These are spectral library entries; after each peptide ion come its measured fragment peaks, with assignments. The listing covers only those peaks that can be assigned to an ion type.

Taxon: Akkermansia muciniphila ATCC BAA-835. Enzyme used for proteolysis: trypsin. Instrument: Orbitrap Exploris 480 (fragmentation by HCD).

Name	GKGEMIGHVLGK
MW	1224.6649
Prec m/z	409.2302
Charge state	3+
   Ion m/z  Abundance        ion
   104.053         14     imm(M)
   110.071         24     imm(H)
   129.102        100     y1-H2O
   130.086         15     y1-NH3
   147.113         26         y1
   169.097          6     b2-NH3
   186.123         14         b2
   204.134         14         y2
   277.177          5      y5^2+
   294.156          7    int GHV
   305.686          5      y6^2+
   317.219         16         y3
   318.111          8    int GEM
   390.225          6     y11^3+
   405.697          6      b8^2+
   407.241          6   int IGHV
   416.286         12         y4
   427.751          6      y8^2+
   455.237          3      b9^2+
   503.229          5         b5
   520.783         11     y10^2+
   540.291          3     b11^2+
   553.345          6         y5
   610.368         27         y6
   673.327          4         b7
   723.452         13         y7
   810.389          4         b8
   854.492          8         y8
Confidence in the match: 99%

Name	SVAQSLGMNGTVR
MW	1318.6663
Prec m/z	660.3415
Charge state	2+
   Ion m/z  Abundance        ion
   101.071          7     imm(Q)
   159.113         44         a2
   171.113          3     int VA
   172.108          4  int AQ-CO
   175.119          8         y1
   187.108         38         b2
   200.103         22     int AQ
   216.098          4     int QS
   240.134          2     b3-H2O
   258.145         12         b3
   269.125          7 int AQS-H2O
   274.190          2         y2
   287.135          9    int AQS
   369.176          2     b4-NH3
   386.204          5         b4
   432.257          9         y4
   455.225          3     b5-H2O
   473.236          4         b5
   522.767         13 y10-H2O^2+
   546.300         17         y5
   558.282          3 y11-H2O^2+
   558.778          4 y11-NH3^2+
   651.332          5 precursor-H2O^2+
   677.340         15         y6
   717.334          5     y7-NH3
   734.362        100         y7
   847.447         44         y8
   916.473          5     y9-H2O
   917.457          4     y9-NH3
   934.479         99         y9
  1045.508          8    y10-NH3
  1062.537         23        y10
  1115.558          2    y11-H2O
  1116.549          5    y11-NH3
  1133.574         34        y11
Confidence in the match: 99%

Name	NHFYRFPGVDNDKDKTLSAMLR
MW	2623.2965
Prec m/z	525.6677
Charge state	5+
   Ion m/z  Abundance        ion
   104.053         10     imm(M)
   110.071         11     imm(H)
   120.081         17     imm(F)
   136.076          7     imm(Y)
   175.119         24         y1
   224.115          7         a2
   235.083         24     b2-NH3
   252.109         32         b2
   271.177          6     y2-NH3
   288.204         18         y2
   359.672          8      b5^2+
   399.178          9         b3
   419.246         45         y3
   490.281         53         y4
   510.247         11      b8^2+
   522.265         16 precursor-NH3^5+
   522.465         12 precursor-NH3^5+ isotope
   522.663          7 precursor-NH3^5+ 2nd isotope
   559.302          7     y5-H2O
   559.784         13      b9^2+
   577.312        100         y5
   587.304          8     y16^3+
   611.957          6     b15^3+
   617.291          9     b10^2+
   690.390         15         y6
   696.370          8     y12^2+
   791.447         10         y7
   817.410          6     b21^3+
Confidence in the match: 99%

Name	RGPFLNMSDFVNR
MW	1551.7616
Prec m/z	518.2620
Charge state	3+
   Ion m/z  Abundance        ion
   104.053         41     imm(M)
   120.081         28     imm(F)
   175.119         27         y1
   289.163         19         y2
   343.193          6      b6^2+
   371.206          4     y3-NH3
   388.229         31         y3
   430.256         11         a4
   458.251         65         b4
   535.297         54         y4
   543.342         18         a5
   571.334         46         b5
   650.320         60         y5
   685.375        100         b6
   719.357          6     y6-H2O
   737.358         89         y6
   788.426         11         a7
   816.422         11         b7
   868.404         21         y7
   982.446          9         y8
  1001.455          6     b9-NH3
  1018.487         10         b9
Confidence in the match: 99%